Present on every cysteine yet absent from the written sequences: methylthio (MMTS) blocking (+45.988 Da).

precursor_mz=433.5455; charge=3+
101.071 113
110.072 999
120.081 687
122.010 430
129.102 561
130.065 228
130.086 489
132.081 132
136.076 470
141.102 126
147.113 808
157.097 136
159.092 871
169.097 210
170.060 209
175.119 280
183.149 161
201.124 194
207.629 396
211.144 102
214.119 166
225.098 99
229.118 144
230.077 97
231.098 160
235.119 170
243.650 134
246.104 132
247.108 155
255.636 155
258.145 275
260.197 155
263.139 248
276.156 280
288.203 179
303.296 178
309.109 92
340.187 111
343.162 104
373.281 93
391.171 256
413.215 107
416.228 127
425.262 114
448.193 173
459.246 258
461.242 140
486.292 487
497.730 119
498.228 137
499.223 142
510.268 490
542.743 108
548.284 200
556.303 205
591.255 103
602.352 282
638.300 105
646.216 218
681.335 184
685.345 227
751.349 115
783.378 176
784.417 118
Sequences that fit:
#1 KFASGGCDNLIK (high, 90%)
PTMs: only the fixed ones
Molecular formula: C55H91N15O17S2
Monoisotopic mass: 1297.6159 Da
Mass error: -0.9 ppm
Matched intensity: 23%
Bonds covered: 5 of 11
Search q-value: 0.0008
Neutral mass: 1297.615 Da
Fragment annotation: 147.113 y(1)+, 260.197 y(2)+, 373.281 y(3)+, 602.352 y(5)+, 751.349 y(6)+, 548.284 b(6)+, 129.102 y(1)-H2O+, 130.086 y(1)-NH3+, 416.228 b(4)-H2O+, 120.081 imm. F

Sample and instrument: The sample was taken from Mus musculus. Sample details: strain: TSGFP trophoblast stem cell line; material: trophoblast stem cells; genotype: Tbl1x-3xFlag overexpression; treatment: PD0325901; dose: 3 µM; extract: anti-FLAG co-immunoprecipitation of nuclear extract, on-bead digest; method: Q Exactive HF. The digest was prepared with trypsin. The experiment used HCD for fragmentation.